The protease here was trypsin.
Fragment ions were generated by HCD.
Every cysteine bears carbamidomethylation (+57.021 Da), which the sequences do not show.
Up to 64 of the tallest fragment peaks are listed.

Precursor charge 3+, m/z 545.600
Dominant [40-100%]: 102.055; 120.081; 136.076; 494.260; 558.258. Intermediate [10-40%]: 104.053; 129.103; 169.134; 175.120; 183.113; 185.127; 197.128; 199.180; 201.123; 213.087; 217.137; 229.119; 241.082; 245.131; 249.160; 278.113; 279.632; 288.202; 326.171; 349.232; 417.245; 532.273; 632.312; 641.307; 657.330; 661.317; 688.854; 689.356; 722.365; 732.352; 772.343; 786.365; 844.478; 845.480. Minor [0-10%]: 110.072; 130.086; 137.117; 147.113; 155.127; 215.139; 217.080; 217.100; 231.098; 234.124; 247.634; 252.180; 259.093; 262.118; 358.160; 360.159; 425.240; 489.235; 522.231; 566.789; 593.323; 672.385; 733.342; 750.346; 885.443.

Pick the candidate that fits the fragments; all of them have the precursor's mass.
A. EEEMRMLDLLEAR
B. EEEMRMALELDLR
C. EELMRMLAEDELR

Option C. Counting the matched b and y ions gives 3 for A, 4 for B and 10 for C.

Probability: 99%
Assignments:
y1 175.12
y2 288.20
y3 417.25
y4 532.27
y5 661.32
y6 732.35
y9^2+ 566.79
y10^2+ 632.31
y11^2+ 688.85
b2 259.09
b2-H2O 241.08
b5-H2O 641.31
b6-H2O 772.34
a1 102.06
a2 231.10
internal-DEL 358.16
imm(M) 104.05
y11^2+ isotope 689.36